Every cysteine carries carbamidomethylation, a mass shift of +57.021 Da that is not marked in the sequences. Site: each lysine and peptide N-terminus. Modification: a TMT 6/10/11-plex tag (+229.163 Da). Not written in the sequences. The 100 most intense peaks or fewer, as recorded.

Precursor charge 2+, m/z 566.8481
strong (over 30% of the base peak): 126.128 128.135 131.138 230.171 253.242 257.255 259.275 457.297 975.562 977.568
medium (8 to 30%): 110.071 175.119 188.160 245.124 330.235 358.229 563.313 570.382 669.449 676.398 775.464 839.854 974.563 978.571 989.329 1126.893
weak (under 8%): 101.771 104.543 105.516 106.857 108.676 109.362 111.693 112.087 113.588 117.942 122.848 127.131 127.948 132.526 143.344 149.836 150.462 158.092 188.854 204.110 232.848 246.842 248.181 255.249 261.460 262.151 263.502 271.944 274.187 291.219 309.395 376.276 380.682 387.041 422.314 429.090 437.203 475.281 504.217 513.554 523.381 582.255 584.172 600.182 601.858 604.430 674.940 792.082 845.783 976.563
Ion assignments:
- immonium R-NH3, 112.09
- tag reporter, 126.13
- tag reporter, 127.13
- tag reporter, 128.14
- tag reporter, 131.14
- y1-NH3, 158.09
- y1, 175.12
- cleaved tag, 230.17
- y2-NH3, 245.12
- y2, 262.15
- a1, 330.24
- b1, 358.23
- b2, 457.30
- y5, 563.31
- b3, 570.38
- y6, 676.40
- y7, 775.46
Sequence: QVLTISSR (0.95)
Modifications: only the fixed ones; Formula: C46[13C]4H90N13[15N]O15; Monoisotopic mass: 1131.6815 Da; Precursor mass error: +0.2 ppm; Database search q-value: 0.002; Protein's organism: Mytilus galloprovincialis; Residues whose order the peaks leave open: T4-S6

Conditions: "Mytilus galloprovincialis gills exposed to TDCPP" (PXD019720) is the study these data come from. Taxonomy: Mytilus galloprovincialis. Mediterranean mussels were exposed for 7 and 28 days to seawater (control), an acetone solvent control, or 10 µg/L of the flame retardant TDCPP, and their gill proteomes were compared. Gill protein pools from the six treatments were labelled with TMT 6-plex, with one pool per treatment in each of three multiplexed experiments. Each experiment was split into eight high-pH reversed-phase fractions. Proteins were digested with trypsin. The instrument in this experiment was LTQ Orbitrap Elite.